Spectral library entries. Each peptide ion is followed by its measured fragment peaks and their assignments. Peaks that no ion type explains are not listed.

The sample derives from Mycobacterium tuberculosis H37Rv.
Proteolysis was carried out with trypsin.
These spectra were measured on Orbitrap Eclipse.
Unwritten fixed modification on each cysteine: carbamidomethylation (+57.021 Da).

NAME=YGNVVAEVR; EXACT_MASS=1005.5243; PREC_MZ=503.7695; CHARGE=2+
Mass,Intensity,ion
843.467,413,y8
826.440,98,y8-17
786.446,220,y7
769.414,41,y7-17
672.399,243,y6
573.336,999,y5
474.267,564,y4
434.204,56,b4
406.209,138,a4
403.229,89,y3
335.135,386,b3
300.155,45,int. VAE
274.188,325,y2
271.140,50,int. GNV
257.161,78,y2-17
221.092,204,b2
214.119,38,int. NV
193.098,69,a2
186.124,143,int. NV-28
175.119,172,y1
172.072,39,int. GN
136.076,670,imm Y
Conf.: 0.99